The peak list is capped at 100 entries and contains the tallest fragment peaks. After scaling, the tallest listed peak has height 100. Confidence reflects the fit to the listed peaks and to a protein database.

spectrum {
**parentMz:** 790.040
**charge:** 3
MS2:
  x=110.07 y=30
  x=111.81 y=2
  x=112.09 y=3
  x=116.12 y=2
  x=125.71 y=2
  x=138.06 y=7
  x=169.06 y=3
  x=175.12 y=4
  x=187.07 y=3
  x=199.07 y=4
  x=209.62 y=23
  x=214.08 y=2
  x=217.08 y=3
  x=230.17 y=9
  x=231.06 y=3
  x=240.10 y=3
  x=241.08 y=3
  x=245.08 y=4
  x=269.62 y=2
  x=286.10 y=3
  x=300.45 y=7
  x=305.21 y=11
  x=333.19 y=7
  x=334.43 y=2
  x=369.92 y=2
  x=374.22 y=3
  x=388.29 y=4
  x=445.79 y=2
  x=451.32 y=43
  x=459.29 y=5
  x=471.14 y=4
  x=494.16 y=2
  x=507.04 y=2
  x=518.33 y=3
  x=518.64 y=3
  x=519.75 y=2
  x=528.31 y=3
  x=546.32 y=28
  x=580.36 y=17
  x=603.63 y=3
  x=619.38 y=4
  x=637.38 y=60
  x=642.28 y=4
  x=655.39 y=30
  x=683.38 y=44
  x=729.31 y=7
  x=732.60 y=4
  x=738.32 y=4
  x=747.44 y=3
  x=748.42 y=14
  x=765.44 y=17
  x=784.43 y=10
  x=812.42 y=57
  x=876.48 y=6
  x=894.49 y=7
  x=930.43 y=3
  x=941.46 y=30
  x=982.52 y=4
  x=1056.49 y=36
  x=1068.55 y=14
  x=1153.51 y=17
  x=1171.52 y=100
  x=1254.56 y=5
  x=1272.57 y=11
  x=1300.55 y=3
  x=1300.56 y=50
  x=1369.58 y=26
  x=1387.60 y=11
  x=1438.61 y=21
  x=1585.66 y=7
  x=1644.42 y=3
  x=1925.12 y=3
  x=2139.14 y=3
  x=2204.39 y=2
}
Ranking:
1. (tmtpro)-PGSHEEDDESSEQGEK(tmtpro) (98%)
Molecular formula: C84[13C]14H152N22[15N]4O41; Theoretical neutral mass: 2367.0959 Da; Protein match: Sarcoplasmic reticulum histidine-rich calcium-binding protein (HRC, P23327); Protein positions: 492-507; Organism: Homo sapiens; Measured neutral mass: 2367.098 Da; Residues whose order the peaks leave open: P1-G2
Explained peaks: imm H at 110.07 | internal GE-H2O at 169.06 | internal GE at 187.07 | internal ES-H2O at 199.07 | internal ES at 217.08 | internal DD at 231.06 | internal ED at 245.08 | tag ion at 305.21 | b4-H2O^2+ at 333.19 | y4-H2O^2+ at 374.22 | y1 at 451.32 | b2 at 459.29 | a3 at 518.33 | b7-H2O^2+ at 519.75 | b3-H2O at 528.31 | b3 at 546.32 | y2 at 580.36 | y3-H2O at 619.38 | y3 at 637.38 | a4 at 655.39 | b4 at 683.38 | y4-H2O at 747.44 | y4-NH3 at 748.42 | y4 at 765.44 | a5 at 784.43 | b5 at 812.42 | y5-H2O at 876.48 | y5 at 894.49 | b6 at 941.46 | b7 at 1056.49 | y7 at 1068.55 | b8-H2O at 1153.51 | b8 at 1171.52 | a9 at 1272.57 | b9 at 1300.56 | b10-H2O at 1369.58 | b10 at 1387.60 | b12-H2O at 1585.66

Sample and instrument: The sample was obtained from Homo sapiens. Conditions of this sample: material: left ventricular myocardium. Peptides were generated by digestion with trypsin. Spectra were acquired on Q Exactive HF-X. These are deconvoluted peaks, so an ion of higher charge, the precursor included, can appear at its 1+ m/z.